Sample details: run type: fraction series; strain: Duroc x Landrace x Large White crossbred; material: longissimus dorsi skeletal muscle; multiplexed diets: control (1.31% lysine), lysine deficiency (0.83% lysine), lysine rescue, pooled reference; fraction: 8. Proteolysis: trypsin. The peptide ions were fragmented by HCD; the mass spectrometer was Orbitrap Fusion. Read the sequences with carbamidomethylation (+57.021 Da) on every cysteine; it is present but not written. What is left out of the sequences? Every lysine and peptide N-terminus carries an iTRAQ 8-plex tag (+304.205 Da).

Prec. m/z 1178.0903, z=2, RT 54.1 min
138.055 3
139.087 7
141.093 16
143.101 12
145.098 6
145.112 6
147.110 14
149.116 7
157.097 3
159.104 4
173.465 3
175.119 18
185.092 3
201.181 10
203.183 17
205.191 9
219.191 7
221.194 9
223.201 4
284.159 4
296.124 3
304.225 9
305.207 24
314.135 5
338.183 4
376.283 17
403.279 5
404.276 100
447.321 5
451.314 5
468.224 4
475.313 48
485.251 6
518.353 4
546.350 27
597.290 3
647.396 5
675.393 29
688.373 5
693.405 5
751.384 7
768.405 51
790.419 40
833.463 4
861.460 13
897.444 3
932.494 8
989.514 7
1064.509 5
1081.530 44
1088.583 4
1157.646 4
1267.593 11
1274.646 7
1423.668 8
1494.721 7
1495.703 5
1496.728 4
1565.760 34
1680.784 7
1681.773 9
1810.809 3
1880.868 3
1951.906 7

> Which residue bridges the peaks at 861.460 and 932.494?
A residue mass of 71.037, that of alanine (A), matches the observed gap of 71.034.

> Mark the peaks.
175.119 = y1 +R, 338.183 = y2 +Y, 485.251 = y3 +F, 768.405 = y6 +PSV, 897.444 = y7 +E, 1081.530 = y9 +PS, 1267.593 = y11 +GE, 1423.668 = y13 +GV, 1494.721 = y14 +A, 1565.760 = y15 +A, 1680.784 = y16 +N[+0.9840], 1880.868 = y18 +AE, 1951.906 = y19 +A, 404.276 = b1 +V, 475.313 = b2 +A, 546.350 = b3 +A, 675.393 = b4 +E, 790.419 = b5 +N[+0.9840], 861.460 = b6 +A, 932.494 = b7 +A, 989.514 = b8 +G, 1088.583 = b9 +V, 1274.646 = b11 +GE, 468.224 = y3-NH3, 751.384 = y6-NH3, 1064.509 = y9-NH3, 376.283 = a1, 447.321 = a2, 518.353 = a3, 833.463 = a6, 157.097 = GV internal, 185.092 = PS internal, 284.159 = PSV internal, 296.124 = EPS-H2O internal, 314.135 = EPS internal, 597.290 = PSEPSV internal, 1681.773 = y16 M+1

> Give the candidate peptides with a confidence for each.
VAAEN[+0.9840]AAGVGEPSEPSVFYR
Confidence in the match: 99%

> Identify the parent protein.
Titin (A0A480SN35), residues 19751 to 19770; it is shared, with other genes numbering 19.

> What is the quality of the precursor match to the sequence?
That is an error of -1.6 ppm, since the calculated m/z is 1178.0921.

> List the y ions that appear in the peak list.
y1, y2, y3, y6, y7, y9, y11, y13, y14, y15, y16, y18 and y19.